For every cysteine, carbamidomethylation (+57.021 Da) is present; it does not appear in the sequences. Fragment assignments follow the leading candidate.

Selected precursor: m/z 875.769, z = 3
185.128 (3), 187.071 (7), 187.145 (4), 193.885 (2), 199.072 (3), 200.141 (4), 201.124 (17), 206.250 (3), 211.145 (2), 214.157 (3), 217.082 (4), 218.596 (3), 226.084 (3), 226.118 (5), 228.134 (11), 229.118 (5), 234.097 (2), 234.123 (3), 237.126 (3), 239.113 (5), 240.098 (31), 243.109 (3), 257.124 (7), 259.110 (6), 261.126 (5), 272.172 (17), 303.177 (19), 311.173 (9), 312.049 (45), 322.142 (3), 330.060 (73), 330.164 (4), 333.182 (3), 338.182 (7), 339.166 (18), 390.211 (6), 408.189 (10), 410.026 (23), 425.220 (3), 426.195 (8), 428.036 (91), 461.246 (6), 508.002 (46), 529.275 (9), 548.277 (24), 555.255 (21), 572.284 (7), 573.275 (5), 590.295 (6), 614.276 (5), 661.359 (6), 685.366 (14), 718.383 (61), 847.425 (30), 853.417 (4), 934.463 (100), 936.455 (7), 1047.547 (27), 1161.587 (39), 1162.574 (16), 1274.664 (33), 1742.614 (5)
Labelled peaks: 303.177: y3 | 390.211: y4 | 461.246: y5 | 548.277: y6 | 661.359: y7 | 718.383: y8 | 847.425: y9 | 934.463: y10 | 1047.547: y11 | 1161.587: y12 | 1274.664: y13 | 257.124: b2 | 590.295: b5 | 239.113: b2-H2O | 240.098: b2-NH3 | 338.182: b3-H2O | 339.166: b3-NH3 | 425.220: b4-H2O | 426.195: b4-NH3 | 572.284: b5-H2O | 573.275: b5-NH3 | 685.366: b6-H2O | 187.071: internal EG | 199.072: internal SE-H2O | 200.141: internal QV-CO | 201.124: internal LS | 217.082: internal SE | 228.134: internal QV | 243.109: internal NQ | 330.164: internal LSE
Candidate sequences:
* QQVSFIYDNQQLNLSEGLSASGAR (prob. 99%)
Bond coverage: 13 of 23; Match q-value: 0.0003; Order not shown by the fragments: V3-F5, I6-Q11, G22-R24

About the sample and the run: Protease: trypsin.